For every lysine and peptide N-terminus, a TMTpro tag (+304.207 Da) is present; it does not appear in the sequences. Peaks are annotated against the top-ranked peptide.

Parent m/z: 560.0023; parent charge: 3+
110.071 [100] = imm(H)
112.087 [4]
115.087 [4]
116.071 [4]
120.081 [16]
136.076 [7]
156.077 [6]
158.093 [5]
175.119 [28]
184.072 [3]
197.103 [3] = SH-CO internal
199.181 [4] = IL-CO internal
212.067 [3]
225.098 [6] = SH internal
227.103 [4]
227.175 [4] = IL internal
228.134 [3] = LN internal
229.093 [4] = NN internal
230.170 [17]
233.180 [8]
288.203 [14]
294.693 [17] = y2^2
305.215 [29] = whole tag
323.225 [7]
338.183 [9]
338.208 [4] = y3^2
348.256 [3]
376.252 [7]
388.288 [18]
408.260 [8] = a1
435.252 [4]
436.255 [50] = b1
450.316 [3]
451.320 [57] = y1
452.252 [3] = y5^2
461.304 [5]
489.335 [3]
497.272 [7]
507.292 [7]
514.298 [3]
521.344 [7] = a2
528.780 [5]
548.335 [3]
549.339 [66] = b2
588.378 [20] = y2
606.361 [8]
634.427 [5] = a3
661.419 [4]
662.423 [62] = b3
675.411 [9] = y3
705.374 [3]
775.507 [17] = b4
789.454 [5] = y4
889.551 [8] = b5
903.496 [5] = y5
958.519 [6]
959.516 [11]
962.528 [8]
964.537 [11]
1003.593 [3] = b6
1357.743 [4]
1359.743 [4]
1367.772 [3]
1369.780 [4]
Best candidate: MILLNNSHK
Confidence in the match: confident, 99%
Precursor mass error: -2.5 ppm | Bonds covered: 8 of 8 | Order not fixed by the main ion series: none

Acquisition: The sample material stems from Homo sapiens. Sample conditions: strain: LNCaP; material: nuclear lysate. The protease here was trypsin. Fragment spectra were generated by HCD and measured on Orbitrap Exploris 480.